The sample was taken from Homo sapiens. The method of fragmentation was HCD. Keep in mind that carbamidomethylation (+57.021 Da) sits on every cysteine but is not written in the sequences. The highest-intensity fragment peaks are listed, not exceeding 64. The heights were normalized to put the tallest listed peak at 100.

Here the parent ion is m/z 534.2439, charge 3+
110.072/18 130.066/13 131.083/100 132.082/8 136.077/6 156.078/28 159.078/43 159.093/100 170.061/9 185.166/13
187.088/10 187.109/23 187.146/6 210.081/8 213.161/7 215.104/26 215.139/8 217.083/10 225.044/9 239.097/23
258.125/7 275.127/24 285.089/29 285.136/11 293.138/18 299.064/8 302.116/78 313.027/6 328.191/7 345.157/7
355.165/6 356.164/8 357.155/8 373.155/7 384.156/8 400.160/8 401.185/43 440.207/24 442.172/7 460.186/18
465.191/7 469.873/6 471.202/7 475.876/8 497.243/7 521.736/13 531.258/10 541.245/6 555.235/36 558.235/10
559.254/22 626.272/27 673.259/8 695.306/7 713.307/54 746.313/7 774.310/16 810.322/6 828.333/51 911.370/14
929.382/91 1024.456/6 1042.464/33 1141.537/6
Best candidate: SAWDVITDSADFHH (99%)
Mods: none
Monoisotopic mass: 1599.6954 Da
Protein match: Calcium-activated chloride channel regulator 2 (CLCA2, Q9UQC9)
Protein positions: 274-287
Species: Homo sapiens
Precursor neutral mass: 1599.710 Da
Annotation:
110.072/18 [H immonium] 130.066/13 [?] 131.083/100 [a2] 132.082/8 [?] 136.077/6 [?] 156.078/28 [y1] 159.078/43 [b2] 159.093/100 [W immonium] 170.061/9 [?] 185.166/13 [internal VI-28]
187.088/10 [?] 187.109/23 [internal DV-28] 187.146/6 [internal IT-28] 210.081/8 [?] 213.161/7 [internal VI] 215.104/26 [internal DV] 215.139/8 [internal IT] 217.083/10 [internal TD] 225.044/9 [?] 239.097/23 [?]
258.125/7 [internal AW] 275.127/24 [y2-18] 285.089/29 [?] 285.136/11 [internal FH] 293.138/18 [y2] 299.064/8 [?] 302.116/78 [internal WD] 313.027/6 [?] 328.191/7 [internal DVI] 345.157/7 [b3]
355.165/6 [?] 356.164/8 [?] 357.155/8 [y6^2] 373.155/7 [internal AWD] 384.156/8 [?] 400.160/8 [?] 401.185/43 [internal WDV] 440.207/24 [y3] 442.172/7 [b4-18] 460.186/18 [b4]
465.191/7 [y8^2] 469.873/6 [?] 471.202/7 [internal ADFH] 475.876/8 [?] 497.243/7 [?] 521.736/13 [y9^2] 531.258/10 [a5] 541.245/6 [b5-18] 555.235/36 [y4] 558.235/10 [?]
559.254/22 [b5] 626.272/27 [y5] 673.259/8 [?] 695.306/7 [?] 713.307/54 [y6] 746.313/7 [?] 774.310/16 [?] 810.322/6 [y7-18] 828.333/51 [y7] 911.370/14 [y8-18]
929.382/91 [y8] 1024.456/6 [y9-18] 1042.464/33 [y9] 1141.537/6 [y10]